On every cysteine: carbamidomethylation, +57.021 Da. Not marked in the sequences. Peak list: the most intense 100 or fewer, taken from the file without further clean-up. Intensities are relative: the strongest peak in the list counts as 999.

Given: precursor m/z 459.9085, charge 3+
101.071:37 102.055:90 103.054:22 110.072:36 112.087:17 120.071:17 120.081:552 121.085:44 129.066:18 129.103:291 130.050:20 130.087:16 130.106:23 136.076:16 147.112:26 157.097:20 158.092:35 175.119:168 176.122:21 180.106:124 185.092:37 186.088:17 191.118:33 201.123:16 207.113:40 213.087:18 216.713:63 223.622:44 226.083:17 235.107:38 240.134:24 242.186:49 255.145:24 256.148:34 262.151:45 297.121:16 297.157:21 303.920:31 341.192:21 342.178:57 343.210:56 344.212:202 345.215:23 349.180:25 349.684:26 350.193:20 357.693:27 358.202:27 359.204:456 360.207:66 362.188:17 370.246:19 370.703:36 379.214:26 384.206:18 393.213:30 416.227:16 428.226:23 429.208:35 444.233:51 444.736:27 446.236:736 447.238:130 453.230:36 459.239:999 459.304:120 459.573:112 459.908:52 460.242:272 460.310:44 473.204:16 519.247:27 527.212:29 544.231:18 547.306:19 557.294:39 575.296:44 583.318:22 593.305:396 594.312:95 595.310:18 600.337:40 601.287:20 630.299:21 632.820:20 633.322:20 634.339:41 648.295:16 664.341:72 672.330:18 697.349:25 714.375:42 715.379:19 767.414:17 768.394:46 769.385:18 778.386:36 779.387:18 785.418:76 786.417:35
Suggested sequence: LKQTENAFSPSR [99%]
Modified residues: none
Theoretical neutral mass: 1376.7048 Da
Mass error: -0.8 ppm
Explained intensity: 56%
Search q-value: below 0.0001
From protein: Caldesmon 1 (Cald1, E9QA16)
Residues: 246-257
Organism: Mus musculus
Residues whose order the peaks leave open: T4-E5
Ion assignments: 101.071 imm(Q) | 102.055 imm(E) | 112.087 imm(R-NH3) | 120.081 imm(F) | 121.085 imm(F) 13C | 157.097 internal SP-CO | 158.092 y1-NH3 | 175.119 y1 | 176.122 y1 13C | 180.106 y3^2 | 185.092 internal SP | 186.088 internal NA | 207.113 internal FS-CO | 223.622 y4^2 | 235.107 internal FS | 242.186 b2 | 262.151 y2 | 297.157 y5^2 | 341.192 y3-H2O | 342.178 y3-NH3 | 349.180 b6-NH3^2 | 357.693 b6^2 | 359.204 y3 | 360.207 y3 13C | 370.246 b3 | 384.206 b7-H2O^2 | 393.213 b7^2 | 428.226 y4-H2O | 429.208 y4-NH3 | 446.236 y4 | 447.238 y4 13C | 459.908 prec^3 | 575.296 y5-H2O | 593.305 y5 | 594.312 y5 13C | 595.310 y5 13C2 | 600.337 b5 | 632.820 y11^2 | 633.322 y11^2 13C | 664.341 y6 | 697.349 b6-NH3 | 714.375 b6 | 715.379 b6 13C | 767.414 b7-H2O | 768.394 b7-NH3 | 778.386 y7 | 779.387 y7 13C | 785.418 b7 | 786.417 b7 13C

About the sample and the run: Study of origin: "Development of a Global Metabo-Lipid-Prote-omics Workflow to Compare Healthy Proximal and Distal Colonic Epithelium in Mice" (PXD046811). Sample origin: Mus musculus. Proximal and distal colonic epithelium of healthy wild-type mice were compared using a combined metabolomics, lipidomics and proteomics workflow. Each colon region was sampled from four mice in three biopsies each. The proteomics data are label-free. Recorded for this sample: genotype: wild type; health: healthy. Enzymatic digestion was performed using trypsin. Instrument and fragmentation method: Q Exactive HF-X, HCD.